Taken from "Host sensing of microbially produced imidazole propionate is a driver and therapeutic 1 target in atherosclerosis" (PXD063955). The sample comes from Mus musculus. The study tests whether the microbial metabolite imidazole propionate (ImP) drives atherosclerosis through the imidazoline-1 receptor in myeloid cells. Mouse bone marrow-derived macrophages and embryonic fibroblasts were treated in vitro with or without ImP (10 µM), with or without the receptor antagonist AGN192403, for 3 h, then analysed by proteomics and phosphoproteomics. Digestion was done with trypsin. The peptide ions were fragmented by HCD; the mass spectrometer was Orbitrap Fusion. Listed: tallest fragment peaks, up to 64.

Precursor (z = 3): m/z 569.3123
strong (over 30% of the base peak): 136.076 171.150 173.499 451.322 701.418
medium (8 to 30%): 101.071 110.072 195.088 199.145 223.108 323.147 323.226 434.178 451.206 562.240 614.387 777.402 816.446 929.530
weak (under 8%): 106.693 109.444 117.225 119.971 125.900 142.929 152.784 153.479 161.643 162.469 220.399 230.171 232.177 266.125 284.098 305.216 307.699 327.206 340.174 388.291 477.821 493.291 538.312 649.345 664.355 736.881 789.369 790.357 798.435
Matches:
* VVQGHQQLDSYK[TMTpro] [0.99]
Modifications: a TMTpro tag on K12 | Chemical formula: C69[13C]7H121N19[15N]2O23 | Precursor mass error: +1.8 ppm | Intensity explained: 72% | Bonds covered: 8 of 11 | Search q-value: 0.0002 | Order not shown by the fragments: G4-Q6
Peak assignments: [(451.322, "y1+"), (171.150, "a2+"), (136.076, "imm Y"), (701.418, "y3+"), (614.387, "y2+"), (816.446, "y4+"), (199.145, "b2+"), (323.147, "int(QGH)"), (777.402, "b7+"), (451.206, "int(QGHQ)"), (110.072, "imm H"), (101.071, "imm Q"), (929.530, "y5+"), (195.088, "int(GH)"), (649.345, "b6+"), (266.125, "int(HQ)"), (798.435, "y4-H2O+"), (305.216, "intact tag"), (307.699, "y2++"), (327.206, "b3+")]